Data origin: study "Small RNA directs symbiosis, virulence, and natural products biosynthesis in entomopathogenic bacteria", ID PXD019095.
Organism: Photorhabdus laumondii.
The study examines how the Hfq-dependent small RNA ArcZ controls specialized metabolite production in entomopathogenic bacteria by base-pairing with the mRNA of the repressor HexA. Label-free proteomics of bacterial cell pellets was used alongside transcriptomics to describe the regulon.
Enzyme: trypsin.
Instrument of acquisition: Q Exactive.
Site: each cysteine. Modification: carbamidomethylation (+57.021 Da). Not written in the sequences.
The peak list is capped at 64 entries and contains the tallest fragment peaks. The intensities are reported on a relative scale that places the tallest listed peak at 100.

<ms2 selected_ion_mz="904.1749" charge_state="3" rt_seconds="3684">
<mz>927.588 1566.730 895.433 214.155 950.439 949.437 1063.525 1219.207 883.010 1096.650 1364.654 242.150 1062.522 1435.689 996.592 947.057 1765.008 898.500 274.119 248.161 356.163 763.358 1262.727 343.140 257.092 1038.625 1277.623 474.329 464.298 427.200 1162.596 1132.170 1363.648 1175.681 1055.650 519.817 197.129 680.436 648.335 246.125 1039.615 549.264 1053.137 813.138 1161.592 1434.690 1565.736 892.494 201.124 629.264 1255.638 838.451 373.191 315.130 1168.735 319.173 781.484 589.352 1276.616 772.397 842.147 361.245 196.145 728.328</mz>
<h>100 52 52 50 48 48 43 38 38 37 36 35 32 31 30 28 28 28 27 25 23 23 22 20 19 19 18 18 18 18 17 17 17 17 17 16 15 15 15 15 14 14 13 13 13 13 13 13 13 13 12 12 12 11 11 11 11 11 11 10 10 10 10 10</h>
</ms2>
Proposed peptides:
#1 WSSSASIVKPQLEEIQPLKDILTK	high
Modified residues: none; Calculated mass: 2709.4953 Da; Share of listed intensity explained: 51%; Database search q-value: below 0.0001; Neutral mass: 2709.503 Da; Order not shown by the fragments: P10-E14, P17-K19, T23-K24
Ion assignments:
201.124	SI internal
214.155	QL-CO internal
242.150	QL internal
246.125	a_2
248.161	y_2
274.119	b_2
343.140	b_3-H2O
361.245	y_3
464.298	y_8²⁺
474.329	y_4
519.817	y_9-NH3²⁺
589.352	y_5
680.436	PLKDIL internal
813.138	y_22³⁺
842.147	y_23³⁺
883.010	y_15²⁺
898.500	precursor-NH3³⁺
927.588	y_8
947.057	y_16²⁺
996.592	y_17²⁺
1038.625	y_9-NH3
1039.615	y_9-NH3+i
1053.137	y_18²⁺
1055.650	y_9
1096.650	y_19²⁺
1132.170	y_20²⁺
1168.735	y_10
1219.207	y_22²⁺
1262.727	y_23²⁺
1765.008	y_15